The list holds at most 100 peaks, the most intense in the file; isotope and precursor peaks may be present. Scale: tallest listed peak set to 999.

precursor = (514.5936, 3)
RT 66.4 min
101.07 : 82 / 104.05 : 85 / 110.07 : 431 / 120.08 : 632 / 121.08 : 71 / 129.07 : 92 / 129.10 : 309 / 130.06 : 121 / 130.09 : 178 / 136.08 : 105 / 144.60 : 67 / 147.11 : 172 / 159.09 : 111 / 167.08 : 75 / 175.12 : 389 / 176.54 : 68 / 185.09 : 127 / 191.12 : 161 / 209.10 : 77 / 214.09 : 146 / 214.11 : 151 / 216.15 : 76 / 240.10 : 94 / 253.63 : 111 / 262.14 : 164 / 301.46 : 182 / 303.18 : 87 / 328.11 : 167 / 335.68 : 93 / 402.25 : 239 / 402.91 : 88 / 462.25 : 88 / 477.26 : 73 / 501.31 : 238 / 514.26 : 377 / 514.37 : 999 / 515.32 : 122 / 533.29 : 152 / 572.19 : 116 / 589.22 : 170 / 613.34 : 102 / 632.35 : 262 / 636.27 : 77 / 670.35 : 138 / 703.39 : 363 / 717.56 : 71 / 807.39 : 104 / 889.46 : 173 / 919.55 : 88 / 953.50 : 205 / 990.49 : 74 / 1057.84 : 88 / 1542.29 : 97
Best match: QQASHTWAMVVQR
Reliability: 99%
Precursor error: +1.4 ppm | Matched intensity: 29% | Bond coverage: 7 of 12 | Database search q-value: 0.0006 | Precursor neutral mass: 1540.759 Da | Stretches of unproven order: Q1-T6
Fragment matches: 101.07 a1 | 104.05 immonium M | 110.07 immonium H | 159.09 immonium W | 175.12 y1 | 240.10 b2-NH3 | 303.18 y2 | 402.25 y3 | 501.31 y4 | 632.35 y5 | 636.27 b6-NH3 | 703.39 y6 | 889.46 y7

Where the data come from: The sample comes from Sus scrofa domesticus. Digest: trypsin. MS2 spectra: HCD, acquired on Q Exactive HF.